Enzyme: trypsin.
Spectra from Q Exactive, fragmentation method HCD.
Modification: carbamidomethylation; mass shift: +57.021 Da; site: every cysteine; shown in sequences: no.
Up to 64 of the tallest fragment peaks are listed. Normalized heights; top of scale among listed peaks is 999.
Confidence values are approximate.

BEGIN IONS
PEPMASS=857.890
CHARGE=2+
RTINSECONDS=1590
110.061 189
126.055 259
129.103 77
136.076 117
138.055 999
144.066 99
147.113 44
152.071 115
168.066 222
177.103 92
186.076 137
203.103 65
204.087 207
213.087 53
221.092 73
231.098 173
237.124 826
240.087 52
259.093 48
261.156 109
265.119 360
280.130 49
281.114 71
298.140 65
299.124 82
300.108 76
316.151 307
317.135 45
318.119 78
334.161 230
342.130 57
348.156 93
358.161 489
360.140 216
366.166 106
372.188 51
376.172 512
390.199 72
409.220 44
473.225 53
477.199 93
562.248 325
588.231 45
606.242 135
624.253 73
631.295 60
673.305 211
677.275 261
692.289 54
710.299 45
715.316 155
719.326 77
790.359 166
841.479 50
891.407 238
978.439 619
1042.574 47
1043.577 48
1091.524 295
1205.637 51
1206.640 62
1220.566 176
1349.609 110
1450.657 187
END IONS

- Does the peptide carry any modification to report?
  No modifications to list.

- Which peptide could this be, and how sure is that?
  TYTEELSTLDGDENK [99%]

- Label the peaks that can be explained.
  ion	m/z
y1-H2O+	129.103
imm(Y)	136.076
y1+	147.113
internal TE-CO	203.103
internal TE-H2O	213.087
internal TE	231.098
a2+	237.124
internal EE	259.093
y2+	261.156
b2+	265.119
internal TEE-H2O	342.130
b3-H2O+	348.156
internal TEE	360.140
b3+	366.166
y3-H2O+	372.188
y3+	390.199
internal TEEL	473.225
b4-H2O+	477.199
y5+	562.248
b5-H2O+	606.242
b5+	624.253
y6+	677.275
b6-H2O+	719.326
y7+	790.359
y8+	891.407
y9+	978.439
y10+	1091.524
y11+	1220.566
y12+	1349.609
y13+	1450.657

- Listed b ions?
  b2, b3 and b5.

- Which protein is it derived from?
  SulP family inorganic anion transporter (O6C86_09865, A0AAP3MBR8), residues 738 to 752 (shared; other genes: 3).

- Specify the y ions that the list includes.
  y1, y2, y3, y5, y6, y7, y8, y9, y10, y11, y12 and y13.

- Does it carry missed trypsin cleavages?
  Zero missed sites.